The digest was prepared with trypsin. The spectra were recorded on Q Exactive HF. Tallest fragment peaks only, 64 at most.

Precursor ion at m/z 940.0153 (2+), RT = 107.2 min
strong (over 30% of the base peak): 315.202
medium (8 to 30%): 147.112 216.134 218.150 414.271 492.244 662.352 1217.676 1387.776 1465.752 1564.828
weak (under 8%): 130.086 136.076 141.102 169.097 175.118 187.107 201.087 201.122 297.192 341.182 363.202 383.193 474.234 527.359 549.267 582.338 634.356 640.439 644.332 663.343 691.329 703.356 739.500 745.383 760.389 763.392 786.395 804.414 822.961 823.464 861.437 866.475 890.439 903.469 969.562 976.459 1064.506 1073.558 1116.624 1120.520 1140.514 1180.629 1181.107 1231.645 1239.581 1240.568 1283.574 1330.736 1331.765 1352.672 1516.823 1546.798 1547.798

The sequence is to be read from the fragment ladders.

The neutral mass calculated from the precursor m/z 940.0153 and charge 2+ is 1878.016 Da.

y fragments, read from the C-terminus, starting with one water and one proton (19.018):
y1 147.112: +128.094 = K
y2 218.150: +71.038 = A
y3 315.202: +97.052 = P
y4 414.271: +99.069 = V
y5 527.359: +113.088 = L/I
y6 640.439: +113.080 = L/I
y7 739.500: +99.061 = V
y9 969.562: +230.062 = a gap consistent with D + D
y10 1116.624: +147.062 = F
y11 1217.676: +101.052 = T
y13 1387.776: +170.100 = tentatively A + V, or G + L/I, order unknown
y14 1516.823: +129.047 = E
Last y ion to MH+: 362.20 = residues left unassigned

b ladder, starting at 1.007 for a proton, read from the N-terminus:
b? 363.202: +362.195 = residues left unassigned
b? 492.244: +129.042 = E
b? 549.267: +57.023 = G
b? 662.352: +113.085 = L/I
b? 763.392: +101.040 = T
b? 1140.514: +377.122 = residues left unassigned
b? 1239.581: +99.067 = V
b? 1352.672: +113.091 = L/I
b? 1465.752: +113.080 = L/I
b? 1564.828: +99.076 = V
From the last b ion to the whole peptide (MH+ - H2O): 296.18 = residues left unassigned

From these steps alone: {362.195}EGLTF{230.062}VLLVPAK. L stands for leucine or isoleucine, which have the same mass.

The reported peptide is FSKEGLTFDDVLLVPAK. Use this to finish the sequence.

362.195: FSK, 362.195 by calculation
230.062: DD, 230.054 by calculation
Total: 1878.014 Da calculated, 1878.016 Da from the precursor.

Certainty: very high, 99%
Peak assignments: 130.09 [y1-NH3]; 141.10 [internal-PA-CO]; 147.11 [y1]; 169.10 [internal-PA]; 201.12 [y2-NH3]; 216.13 [internal-SK]; 218.15 [y2]; 297.19 [y3-H2O]; 315.20 [y3]; 363.20 [b3]; 414.27 [y4]; 474.23 [b4-H2O]; 492.24 [b4]; 527.36 [y5]; 549.27 [b5]; 634.36 [a6]; 640.44 [y6]; 644.33 [b6-H2O]; 662.35 [b6]; 739.50 [y7]; 745.38 [b7-H2O]; 763.39 [b7]; 822.96 [y15^2+]; 823.46 [y15^2+ iso1]; 866.48 [y16^2+]; 969.56 [y9]; 1116.62 [y10]; 1140.51 [b10]; 1217.68 [y11]; 1239.58 [b11]; 1330.74 [y12]; 1352.67 [b12]; 1387.78 [y13]; 1465.75 [b13]; 1516.82 [y14]; 1546.80 [b14-H2O]; 1547.80 [b14-NH3]; 1564.83 [b14]